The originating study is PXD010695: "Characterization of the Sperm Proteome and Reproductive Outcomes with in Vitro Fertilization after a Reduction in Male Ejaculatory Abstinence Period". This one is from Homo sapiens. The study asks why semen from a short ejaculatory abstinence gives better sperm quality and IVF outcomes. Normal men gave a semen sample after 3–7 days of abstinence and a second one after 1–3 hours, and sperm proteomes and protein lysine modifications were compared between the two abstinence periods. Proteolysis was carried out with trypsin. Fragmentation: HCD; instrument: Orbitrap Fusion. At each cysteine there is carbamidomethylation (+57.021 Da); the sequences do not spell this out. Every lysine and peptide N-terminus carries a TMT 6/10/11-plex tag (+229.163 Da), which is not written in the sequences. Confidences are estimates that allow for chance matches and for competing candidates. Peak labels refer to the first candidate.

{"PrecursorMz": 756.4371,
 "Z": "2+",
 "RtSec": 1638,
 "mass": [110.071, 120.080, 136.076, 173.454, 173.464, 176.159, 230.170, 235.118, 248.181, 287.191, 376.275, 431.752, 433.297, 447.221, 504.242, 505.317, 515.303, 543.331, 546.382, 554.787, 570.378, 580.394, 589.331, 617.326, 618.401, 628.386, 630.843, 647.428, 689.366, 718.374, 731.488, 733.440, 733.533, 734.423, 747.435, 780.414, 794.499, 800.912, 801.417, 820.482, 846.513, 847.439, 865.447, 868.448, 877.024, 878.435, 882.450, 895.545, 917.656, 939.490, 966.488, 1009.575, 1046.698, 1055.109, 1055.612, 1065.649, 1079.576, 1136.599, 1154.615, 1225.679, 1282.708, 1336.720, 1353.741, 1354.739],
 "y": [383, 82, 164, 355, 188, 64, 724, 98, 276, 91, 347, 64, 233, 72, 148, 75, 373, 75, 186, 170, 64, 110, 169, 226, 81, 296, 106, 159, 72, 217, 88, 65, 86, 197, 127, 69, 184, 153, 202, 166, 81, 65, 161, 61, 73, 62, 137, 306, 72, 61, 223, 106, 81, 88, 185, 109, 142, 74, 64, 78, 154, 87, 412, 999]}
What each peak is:
m/z 376.275: y1 +K
m/z 433.297: y2 +G
m/z 546.382: y3 +L
m/z 647.428: y4 +T
m/z 794.499: y5 +F
m/z 895.545: y6 +T
m/z 1065.649: y8 +GI
m/z 1225.679: y9 +C
m/z 287.191: b1 +G
m/z 447.221: b2 +C
m/z 504.242: b3 +G
m/z 617.326: b4 +I
m/z 718.374: b5 +T
m/z 865.447: b6 +F
m/z 966.488: b7 +T
m/z 1079.576: b8 +L
m/z 1136.599: b9 +G
m/z 847.439: b6-H2O
m/z 589.331: a4
m/z 747.435: precursor-H2O++
m/z 120.080: imm. F
m/z 230.170: intact tag
Plausible peptides:
1) GCGITFTLGK, probability 99%
Molecular formula: C62[13C]8H116N14[15N]2O18S | Monoisotopic mass: 1510.8583 Da | Precursor error: +0.9 ppm | Explained intensity: 38% | Backbone bonds with an ion: 9 of 9 | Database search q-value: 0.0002 | Protein match: Mitochondrial enolase superfamily member 1 (ENOSF1, Q7L5Y1) | Position in protein: 51-60 | Taxon: Homo sapiens | Neutral mass: 1510.860 Da